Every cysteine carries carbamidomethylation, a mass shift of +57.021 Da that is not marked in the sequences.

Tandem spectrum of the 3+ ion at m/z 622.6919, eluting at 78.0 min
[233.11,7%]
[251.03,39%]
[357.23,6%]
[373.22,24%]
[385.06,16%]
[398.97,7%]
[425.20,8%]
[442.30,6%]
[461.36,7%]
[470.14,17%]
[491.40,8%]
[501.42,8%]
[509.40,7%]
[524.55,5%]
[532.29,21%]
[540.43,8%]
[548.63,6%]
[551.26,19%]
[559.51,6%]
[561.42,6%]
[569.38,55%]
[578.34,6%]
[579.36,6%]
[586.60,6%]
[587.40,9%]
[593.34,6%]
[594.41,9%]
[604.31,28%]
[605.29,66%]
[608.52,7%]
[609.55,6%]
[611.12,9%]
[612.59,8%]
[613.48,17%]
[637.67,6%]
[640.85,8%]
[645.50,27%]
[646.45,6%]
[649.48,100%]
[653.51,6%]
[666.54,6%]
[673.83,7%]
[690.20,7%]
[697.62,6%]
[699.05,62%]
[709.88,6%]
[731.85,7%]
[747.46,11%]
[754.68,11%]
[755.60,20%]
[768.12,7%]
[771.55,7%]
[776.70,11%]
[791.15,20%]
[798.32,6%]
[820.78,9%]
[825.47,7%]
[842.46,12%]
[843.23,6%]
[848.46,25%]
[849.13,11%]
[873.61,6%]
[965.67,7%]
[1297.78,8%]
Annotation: 649.48: y12(2+); 699.05: y13(2+); 569.38: b6; 645.50: y6; 848.46: y16(2+); 532.29: y5; 791.15: y15(2+); 755.60: y14(2+); 551.26: y10(2+) or b6-18; 470.14: b5; 747.46: b8-18; 611.12: b12(2+); 1297.78: y12; 461.36: y4; 442.30: a5; 873.61: y8; 646.45: y6+i; 666.54: b7; 357.23: b4
Suggested sequence: GLDALVPVLDDIIAQSVK (prob. 99%)
Chemical formula: C84H144N20O27 | Intensity explained: 48% | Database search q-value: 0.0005 | Source protein: 2-oxoglutarate dehydrogenase E1 component (odhA, P23129) | Neutral mass: 1865.054 Da | Cleavage: one end was not made by the enzyme | Residues the ladder does not order: G1-L2, V8-D10, D11-I12, Q15-K18

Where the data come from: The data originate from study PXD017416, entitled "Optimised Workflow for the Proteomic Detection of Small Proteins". The analysed material came from Bacillus subtilis subsp. subtilis str. 168. The sample: strain: 168 trp+; material: cells (intracellular proteins); extract: Lys-C digest; method: LTQ Orbitrap Elite, CID. For these spectra the fragmentation method was CID. Fragment masses are of low resolution, good to about 0.5 m/z.